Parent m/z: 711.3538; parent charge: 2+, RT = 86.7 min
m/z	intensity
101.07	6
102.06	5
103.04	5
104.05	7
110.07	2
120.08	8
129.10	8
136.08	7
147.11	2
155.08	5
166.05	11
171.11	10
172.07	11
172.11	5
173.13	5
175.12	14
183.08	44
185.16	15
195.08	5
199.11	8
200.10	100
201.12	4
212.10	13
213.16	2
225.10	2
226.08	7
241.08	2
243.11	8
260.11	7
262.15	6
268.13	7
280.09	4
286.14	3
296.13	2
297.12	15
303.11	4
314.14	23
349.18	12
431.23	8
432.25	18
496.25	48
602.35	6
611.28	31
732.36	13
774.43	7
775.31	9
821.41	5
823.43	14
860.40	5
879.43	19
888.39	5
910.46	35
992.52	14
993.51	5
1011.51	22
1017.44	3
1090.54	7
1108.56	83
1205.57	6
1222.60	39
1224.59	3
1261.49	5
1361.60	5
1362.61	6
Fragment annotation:
  175.12 y_1
  262.15 y_2
  349.18 y_3
  496.25 y_4
  611.28 y_5
  823.43 y_7
  910.46 y_8
  1011.51 y_9
  1108.56 y_10
  1222.60 y_11
  200.10 b_2
  314.14 b_3
  993.51 y_9-H2O
  1205.57 y_11-NH3
  183.08 b_2-NH3
  297.12 b_3-NH3
  172.11 a_2
  171.11 internal PT-CO
  173.13 internal SL-CO
  185.16 internal LV-CO
  199.11 internal PT
  201.12 internal SL
  212.10 internal NP
  213.16 internal LV
  243.11 internal QN
  101.07 Imm-Q
  120.08 Imm-F
Ranking: {"AQNPTSLVDFSSR": "firm"}
Intensity explained: 70% | Bonds covered: 10 of 12 | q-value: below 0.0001 | Observed mass: 1420.693 Da | Stretches of unproven order: A1-Q2, L7-V8
Another precursor seems to contribute: RGTNEC[Carbamidomethyl]GIEEDVTAGLPSTK, charge 3, m/z 712.01; its peaks: y_1 147.11, y_4 432.25, y_6 602.35, y_8 774.43, b_7 775.31, b_9 1017.44

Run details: Source species: Glycine max. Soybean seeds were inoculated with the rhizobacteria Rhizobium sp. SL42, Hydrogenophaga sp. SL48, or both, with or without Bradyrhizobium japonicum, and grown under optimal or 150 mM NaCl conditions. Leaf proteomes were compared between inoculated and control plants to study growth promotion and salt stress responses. Conditions of this sample: material: leaf; setting: growth chamber, vermiculite; time: 28 days after planting. Protease for the digest: trypsin. MS/MS acquired on Q Exactive HF.